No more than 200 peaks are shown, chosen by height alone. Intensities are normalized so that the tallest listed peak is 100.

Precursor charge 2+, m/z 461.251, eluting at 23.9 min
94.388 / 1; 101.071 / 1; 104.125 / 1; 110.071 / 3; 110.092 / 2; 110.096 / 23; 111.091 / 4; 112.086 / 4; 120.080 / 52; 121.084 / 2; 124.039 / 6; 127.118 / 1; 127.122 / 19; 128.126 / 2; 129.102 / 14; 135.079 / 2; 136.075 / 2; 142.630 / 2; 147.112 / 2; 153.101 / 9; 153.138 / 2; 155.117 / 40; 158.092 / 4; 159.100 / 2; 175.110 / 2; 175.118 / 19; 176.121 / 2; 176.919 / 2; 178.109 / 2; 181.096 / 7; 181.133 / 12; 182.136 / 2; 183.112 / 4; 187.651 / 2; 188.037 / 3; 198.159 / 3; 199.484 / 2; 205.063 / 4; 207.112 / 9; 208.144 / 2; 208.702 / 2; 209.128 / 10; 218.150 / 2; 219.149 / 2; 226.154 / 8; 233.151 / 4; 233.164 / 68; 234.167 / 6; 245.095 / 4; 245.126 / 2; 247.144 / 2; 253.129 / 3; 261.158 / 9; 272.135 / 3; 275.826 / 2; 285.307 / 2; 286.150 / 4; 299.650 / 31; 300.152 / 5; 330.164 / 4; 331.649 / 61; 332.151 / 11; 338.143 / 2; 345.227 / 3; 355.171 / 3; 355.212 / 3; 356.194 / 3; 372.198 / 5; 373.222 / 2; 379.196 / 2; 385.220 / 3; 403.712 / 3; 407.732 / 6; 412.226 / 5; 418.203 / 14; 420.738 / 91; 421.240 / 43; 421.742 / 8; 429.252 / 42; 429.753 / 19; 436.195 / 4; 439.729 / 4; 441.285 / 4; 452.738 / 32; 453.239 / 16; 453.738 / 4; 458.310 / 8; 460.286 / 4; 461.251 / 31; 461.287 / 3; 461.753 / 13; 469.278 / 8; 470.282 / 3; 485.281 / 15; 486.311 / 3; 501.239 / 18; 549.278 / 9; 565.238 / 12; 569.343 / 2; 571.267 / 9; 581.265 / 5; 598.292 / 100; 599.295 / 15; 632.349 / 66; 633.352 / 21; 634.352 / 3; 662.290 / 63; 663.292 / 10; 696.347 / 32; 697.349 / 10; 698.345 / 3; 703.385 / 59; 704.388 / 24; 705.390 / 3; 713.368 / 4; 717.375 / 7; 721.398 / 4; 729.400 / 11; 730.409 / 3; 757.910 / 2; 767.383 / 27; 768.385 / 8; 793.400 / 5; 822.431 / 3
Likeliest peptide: [Delta:H(2)C(2)]-KAFIM[Oxidation]NR
Posterior probability: 75%
Alternative assignments: n/a
Measured neutral mass: 920.487 Da
Explained peaks: y1 = 175.118, y3 = 436.195, y4 = 549.278, y5 = 696.347, y6 = 767.383, b1 = 155.117, b2 = 226.154, b3 = 373.222, y1-17 = 158.092, y2-17 = 272.135, y3-64 = 372.198, y4-64 = 485.281, y5-64 = 632.349, y6-64 = 703.385, b2-18 = 208.144, b2-17 = 209.128, b3-18 = 355.212, b3-17 = 356.194, b4-17 = 469.278, b5-64 = 569.343, a1 = 127.122, a2 = 198.159, a3 = 345.227, p-64(2+) = 429.252, p-17(2+) = 452.738, p(2+) = 461.251, immonium R-17 = 112.086, immonium F = 120.080, immonium F isotope = 121.084, a1 isotope = 128.126, y1 isotope = 176.121, p-64(2+) isotope = 429.753, p-17(2+) isotope = 453.239, p-17(2+) 2nd isotope = 453.738, p(2+) isotope = 461.753, b4-17 isotope = 470.282, y5-64 isotope = 633.352, y5-64 2nd isotope = 634.352, y5 isotope = 697.349, y6-64 isotope = 704.388, y6-64 2nd isotope = 705.390, y6 isotope = 768.385

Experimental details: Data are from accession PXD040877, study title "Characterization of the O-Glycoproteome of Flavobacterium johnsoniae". The biological source of the sample is Flavobacterium johnsoniae UW101. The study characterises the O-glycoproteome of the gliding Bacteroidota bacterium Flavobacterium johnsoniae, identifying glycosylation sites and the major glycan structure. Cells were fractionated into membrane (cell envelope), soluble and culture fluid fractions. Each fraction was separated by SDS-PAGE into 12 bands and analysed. Sample details: strain: UW101; extract: SDS-PAGE gel bands, trypsin digest. Digestion was done with trypsin. Acquired on Orbitrap Fusion Lumos.